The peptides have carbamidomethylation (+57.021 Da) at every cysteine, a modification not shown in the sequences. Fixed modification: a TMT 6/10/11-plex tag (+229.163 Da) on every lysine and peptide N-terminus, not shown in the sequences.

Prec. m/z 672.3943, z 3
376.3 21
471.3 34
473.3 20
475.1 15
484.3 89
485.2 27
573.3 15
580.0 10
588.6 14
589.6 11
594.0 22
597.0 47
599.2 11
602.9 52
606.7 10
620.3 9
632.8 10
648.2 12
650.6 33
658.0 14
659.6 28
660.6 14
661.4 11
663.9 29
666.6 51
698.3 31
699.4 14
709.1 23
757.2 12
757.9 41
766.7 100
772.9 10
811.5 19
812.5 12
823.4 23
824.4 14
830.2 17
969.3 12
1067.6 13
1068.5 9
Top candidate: AGLPPGTPFHIVDIPVR 90%
Modified residues: only the fixed ones
Elemental formula: C92[13C]4H152N23[15N]O23
Error: +2.2 ppm
Explained intensity: 65%
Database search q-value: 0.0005
Source protein: Uncharacterized protein (PAPYR_5159, A0ABQ8UI53)
Marked peaks:
mz,ion
484.3,y4
698.3,y6
811.5,y7
597.0,y10++
772.9,y14++
471.3,b3
823.4,b7
1067.6,b9
602.9,b10++
659.6,b11++
709.1,b12++
766.7,b13++
594.0,b10-H2O++
666.6,parent-H2O+++
485.2,y4 isotope
699.4,y6 isotope
812.5,y7 isotope
824.4,b7 isotope
1068.5,b9 isotope

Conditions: The sample analysed here came from Paratrimastix pyriformis. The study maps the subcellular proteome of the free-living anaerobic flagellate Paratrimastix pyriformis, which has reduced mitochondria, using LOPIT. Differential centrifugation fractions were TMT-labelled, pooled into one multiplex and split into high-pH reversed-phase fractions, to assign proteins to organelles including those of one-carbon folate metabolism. Conditions of this sample: material: cells; tmt channels: differential centrifugation subcellular fractions (LOPIT). Digestion: trypsin. Tandem mass spectra were obtained on Orbitrap Fusion by means of CID fragmentation. Expect fragment mass errors of up to 0.5 m/z.